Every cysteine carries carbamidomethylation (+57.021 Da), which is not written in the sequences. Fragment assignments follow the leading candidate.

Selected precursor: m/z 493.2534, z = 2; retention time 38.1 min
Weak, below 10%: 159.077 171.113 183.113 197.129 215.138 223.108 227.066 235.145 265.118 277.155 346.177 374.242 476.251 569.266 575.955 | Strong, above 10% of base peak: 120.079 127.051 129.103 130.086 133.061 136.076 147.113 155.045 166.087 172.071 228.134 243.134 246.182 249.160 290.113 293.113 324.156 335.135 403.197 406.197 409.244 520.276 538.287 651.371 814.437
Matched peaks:
  147.113 y1 +K
  246.182 y2 +V
  409.244 y3 +Y
  538.287 y4 +E
  651.371 y5 +I
  814.437 y6 +Y
  172.071 b2 +GN
  335.135 b3 +Y
  129.103 y1-18
  130.086 y1-17
  520.276 y4-18
  155.045 b2-17
  215.138 int IE-28
  243.134 int IE
  249.160 int YI-28
  265.118 int EY-28
  277.155 int YI
  293.113 int EY
  406.197 int YIE
  136.076 Y immonium
Top hit: GNYIEYVK
Estimated confidence: 99%
PTMs: none
Formula: C46H68N10O14
Backbone bonds with an ion: 6 of 7
Protein's organism: Plasmodium falciparum

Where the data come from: Organism: Plasmodium falciparum 3D7. The study tests how inhibiting N-myristoyltransferase with IMP-1002 during schizogony affects protein myristoylation in synchronized blood-stage Plasmodium falciparum. Parasites were metabolically labelled with the myristic acid analogue YnMyr for 11 hours (34 to 45 hours post-invasion) in the presence of IMP-1002 or DMSO. Labelled proteins were click-tagged, enriched on neutravidin and quantified label-free, with 3 biological replicates each injected 3 times. Saponin-lysed parasites; YnMyr-labelled proteins clicked to AzTB biotin, neutravidin-enriched, reduced, alkylated, on-bead trypsin digested, StageTip desalted; nanoLC C18 50 cm, Q Exactive DDA HCD, label-free quantification. Recorded for this sample: strain: 3D7; material: schizont-stage parasites (saponin-lysed infected erythrocytes); treatment: vehicle (DMSO); time: 11 hours labelling, 34 to 45 hours post-invasion; medium: RPMI 1640 with Albumax II; extract: YnMyr-labelled proteins, neutravidin enriched. The protease used was trypsin. For these measurements the instrument was Q Exactive.